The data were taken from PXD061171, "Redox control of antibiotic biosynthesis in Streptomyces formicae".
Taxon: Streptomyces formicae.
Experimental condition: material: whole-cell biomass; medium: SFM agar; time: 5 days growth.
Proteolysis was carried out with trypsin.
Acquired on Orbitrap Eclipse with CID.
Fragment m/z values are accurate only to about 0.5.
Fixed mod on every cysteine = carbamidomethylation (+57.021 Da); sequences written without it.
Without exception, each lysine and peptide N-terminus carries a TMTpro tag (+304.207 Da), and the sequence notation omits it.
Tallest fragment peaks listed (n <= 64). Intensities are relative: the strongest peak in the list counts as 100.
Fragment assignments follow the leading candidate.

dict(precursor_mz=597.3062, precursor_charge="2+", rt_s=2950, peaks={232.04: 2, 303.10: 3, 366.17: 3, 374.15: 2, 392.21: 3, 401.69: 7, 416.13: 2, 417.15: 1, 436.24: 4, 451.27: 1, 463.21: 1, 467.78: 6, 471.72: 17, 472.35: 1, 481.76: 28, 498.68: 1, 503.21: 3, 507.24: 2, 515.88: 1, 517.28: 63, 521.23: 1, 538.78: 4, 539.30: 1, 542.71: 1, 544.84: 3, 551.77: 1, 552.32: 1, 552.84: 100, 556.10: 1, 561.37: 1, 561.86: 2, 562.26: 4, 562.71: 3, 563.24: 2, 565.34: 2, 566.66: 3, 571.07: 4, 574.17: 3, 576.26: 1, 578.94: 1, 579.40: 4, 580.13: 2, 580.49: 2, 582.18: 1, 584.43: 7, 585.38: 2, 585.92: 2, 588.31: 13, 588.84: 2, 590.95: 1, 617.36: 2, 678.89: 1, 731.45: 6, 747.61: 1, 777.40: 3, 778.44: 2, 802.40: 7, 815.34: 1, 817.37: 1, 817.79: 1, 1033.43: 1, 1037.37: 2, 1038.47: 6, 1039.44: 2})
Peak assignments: 392.21 = y4 | 481.76 = b6++ | 517.28 = b7++ | 552.84 = b8++ | 584.43 = b3 | 585.38 = b3 isotope | 588.31 = parent-H2O++ | 731.45 = b4 | 802.40 = b5
Best candidate: AAHFACAAA
Estimated probability: 0.99
Not ruled out: -
PTMs: only the fixed ones
Formula: C46[13C]7H81N13[15N]2O14S
Precursor error: -0.4 ppm
Intensity explained: 63%
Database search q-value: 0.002
Precursor neutral mass: 1192.598 Da
Cleavage: one end was not made by the enzyme
Residues whose order the peaks leave open: A1-H3